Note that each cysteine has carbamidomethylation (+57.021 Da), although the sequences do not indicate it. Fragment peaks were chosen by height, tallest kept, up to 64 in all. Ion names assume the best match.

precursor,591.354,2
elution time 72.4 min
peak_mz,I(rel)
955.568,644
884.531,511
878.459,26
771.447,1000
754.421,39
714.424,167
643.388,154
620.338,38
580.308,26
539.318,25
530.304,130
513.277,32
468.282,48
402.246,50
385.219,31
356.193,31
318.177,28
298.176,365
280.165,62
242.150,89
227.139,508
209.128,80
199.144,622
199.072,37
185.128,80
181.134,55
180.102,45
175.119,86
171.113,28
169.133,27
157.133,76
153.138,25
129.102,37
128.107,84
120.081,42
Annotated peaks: internal-LA-CO (157.13); internal-LG (171.11); y1 (175.12); internal-LA (185.13); a2 (199.14); b2-H2O (209.13); b2 (227.14); internal-LQ (242.15); b3-H2O (280.17); b3 (298.18); internal-LQN (356.19); y3-NH3 (385.22); y3 (402.25); b5 (468.28); y4-NH3 (513.28); y4 (530.30); b6 (539.32); y5 (643.39); y6 (714.42); y7-NH3 (754.42); y7 (771.45); y8 (884.53); y9 (955.57)
Proposed peptide: (ac)-ALALGALQNIR (almost certain, 99%)
Modifications: acetylation on the N-terminus
Formula: C52H92N16O15
Share of listed intensity explained: 91%
Bond coverage: 8 of 10
Protein match: Collagen alpha-1(XII) chain (COL12A1, Q99715)
Order taken from the database: A1-L2, N9-I10

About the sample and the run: Source species: Homo sapiens. The sample: clinical group: histologically normal; time: adult; material: testis; extract: SDS-PAGE gel protein fractionation; method: gel fractionation, LTQ Orbitrap Elite; fraction: 03. Digestion protease: trypsin. Fragmentation used: HCD.